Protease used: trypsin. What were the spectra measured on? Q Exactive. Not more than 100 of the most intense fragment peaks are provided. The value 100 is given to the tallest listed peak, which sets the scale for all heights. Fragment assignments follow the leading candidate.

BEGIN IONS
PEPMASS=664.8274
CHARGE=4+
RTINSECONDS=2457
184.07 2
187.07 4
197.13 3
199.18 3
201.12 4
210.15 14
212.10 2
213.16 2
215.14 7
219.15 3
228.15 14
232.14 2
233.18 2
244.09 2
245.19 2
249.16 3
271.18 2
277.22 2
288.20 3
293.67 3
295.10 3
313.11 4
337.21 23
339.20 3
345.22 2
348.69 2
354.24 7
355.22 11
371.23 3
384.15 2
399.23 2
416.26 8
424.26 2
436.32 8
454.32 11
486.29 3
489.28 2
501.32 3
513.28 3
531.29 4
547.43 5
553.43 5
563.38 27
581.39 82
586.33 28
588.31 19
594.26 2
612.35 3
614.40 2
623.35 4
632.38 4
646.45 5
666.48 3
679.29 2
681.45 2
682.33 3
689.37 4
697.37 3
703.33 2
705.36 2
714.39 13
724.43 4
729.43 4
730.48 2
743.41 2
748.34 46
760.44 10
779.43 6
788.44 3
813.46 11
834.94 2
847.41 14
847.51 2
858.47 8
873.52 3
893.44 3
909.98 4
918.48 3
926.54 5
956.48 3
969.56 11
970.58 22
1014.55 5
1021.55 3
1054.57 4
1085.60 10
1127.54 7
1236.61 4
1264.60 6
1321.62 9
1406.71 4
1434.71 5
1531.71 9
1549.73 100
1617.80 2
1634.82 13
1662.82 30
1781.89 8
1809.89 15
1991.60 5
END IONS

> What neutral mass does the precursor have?
2655.280 Da, obtained as 4 × (m/z − 1.00728).

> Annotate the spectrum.
288.20: y2 +IR | 416.26: y3 +Q | 531.29: y4 +D | 588.31: y5 +G | 748.34: y6 +C(cam) | 847.41: y7 +V | 513.28: b4 | 612.35: b5 +V | 956.48: b8 +SQE | 1127.54: b10 +GN | 1264.60: b11 +H | 1321.62: b12 +G | 1434.71: b13 +L | 1549.73: b14 +D | 1662.82: b15 +I | 1809.89: b16 +F | 271.18: y2-NH3 | 399.23: y3-NH3 | 1531.71: b14-H2O | 1236.61: a11 | 1406.71: a13 | 1634.82: a15 | 1781.89: a16

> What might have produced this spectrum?
IRQDVSQEGNHGLDIFVC(cam)GDQIR
Estimated confidence: very high, 99%
Runners-up: none found

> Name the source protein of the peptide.
aspartate-semialdehyde dehydrogenase (LOC112282327, A0A7I3ZHY3, Physcomitrium patens), residues 378 to 400.

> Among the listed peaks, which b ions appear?
b4, b5, b8, b10, b11, b12, b13, b14, b15 and b16.

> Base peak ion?
m/z 1549.73 is labelled b14, which refers to the first 14 residues (IRQDVSQEGNHGLD), charge 1+.